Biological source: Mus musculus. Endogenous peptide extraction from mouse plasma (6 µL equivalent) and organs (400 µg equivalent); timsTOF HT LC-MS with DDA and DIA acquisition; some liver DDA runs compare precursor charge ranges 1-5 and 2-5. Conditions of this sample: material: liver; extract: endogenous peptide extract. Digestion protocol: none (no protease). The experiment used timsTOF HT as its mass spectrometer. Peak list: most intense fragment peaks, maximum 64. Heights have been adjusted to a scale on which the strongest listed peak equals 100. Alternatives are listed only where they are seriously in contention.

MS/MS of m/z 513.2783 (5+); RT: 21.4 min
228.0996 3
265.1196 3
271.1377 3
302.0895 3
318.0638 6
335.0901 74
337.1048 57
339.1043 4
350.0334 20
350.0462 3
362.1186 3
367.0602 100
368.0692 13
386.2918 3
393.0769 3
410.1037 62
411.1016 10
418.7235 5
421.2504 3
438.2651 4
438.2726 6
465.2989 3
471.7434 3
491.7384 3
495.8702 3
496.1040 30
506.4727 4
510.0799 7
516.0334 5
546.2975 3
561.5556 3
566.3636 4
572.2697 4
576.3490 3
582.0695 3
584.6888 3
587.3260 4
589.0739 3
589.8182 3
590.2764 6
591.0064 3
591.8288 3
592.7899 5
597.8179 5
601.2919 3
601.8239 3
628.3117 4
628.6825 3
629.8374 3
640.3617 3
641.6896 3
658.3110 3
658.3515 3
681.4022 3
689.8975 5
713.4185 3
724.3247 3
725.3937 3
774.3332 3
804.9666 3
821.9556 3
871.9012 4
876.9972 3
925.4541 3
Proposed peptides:
1. GTSKESAMKTYVEKVDELKKKY, probability 90%
Elemental formula: C113H188N28O37S
Bond coverage: 7 of 21
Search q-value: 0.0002
From protein: Acyl-CoA-binding protein (Dbi, P31786)
Protein positions: 64-85
Residues the ladder does not order: G1-S6, A7-M8, T10-Y11, E13-L18, K20-Y22
Matched peaks:
  438.2726 y(3)
  566.3636 y(4)
  640.3617 y(10) 2+
  689.8975 y(11) 2+
  821.9556 y(13) 2+
  591.0064 y(14) 3+
  658.3515 y(16) 3+
  590.2764 b(6)
  592.7899 b(11) 2+
  421.2504 y(3)-NH3
  876.9972 y(14)-H2O 2+
  228.0996 b(3)-H2O
  572.2697 b(6)-H2O
  774.3332 b(8)-H2O